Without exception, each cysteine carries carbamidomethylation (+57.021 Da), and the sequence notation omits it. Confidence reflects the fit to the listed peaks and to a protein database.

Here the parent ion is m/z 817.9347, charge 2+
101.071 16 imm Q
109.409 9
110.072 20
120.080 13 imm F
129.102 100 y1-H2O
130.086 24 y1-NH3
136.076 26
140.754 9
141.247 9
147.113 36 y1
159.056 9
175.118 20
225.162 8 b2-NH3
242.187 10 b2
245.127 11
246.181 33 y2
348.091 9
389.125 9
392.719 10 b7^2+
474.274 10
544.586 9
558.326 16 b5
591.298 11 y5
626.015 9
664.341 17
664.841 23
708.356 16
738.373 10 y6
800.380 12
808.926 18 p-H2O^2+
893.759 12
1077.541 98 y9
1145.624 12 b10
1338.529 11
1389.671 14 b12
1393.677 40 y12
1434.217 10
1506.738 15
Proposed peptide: KLSTQPELFTDEVK
Assignment confidence: 99%
Molecular formula: C73H119N17O25; Explained intensity: 63%; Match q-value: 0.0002; Neutral mass: 1633.855 Da

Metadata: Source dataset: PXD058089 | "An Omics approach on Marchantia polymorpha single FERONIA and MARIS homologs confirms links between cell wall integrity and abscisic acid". Origin (species): Marchantia polymorpha. Recorded for this sample: run type: fraction series; material: thallus with rhizoids; pooled conditions: Tak-1, Tak-2, Mpfer-1, Mpmri-1; extract: strong cation exchange fractionation; fraction: SCX fraction 8. Protein cleavage by trypsin. The instrument was Q Exactive Plus, and the fragmentation method was HCD.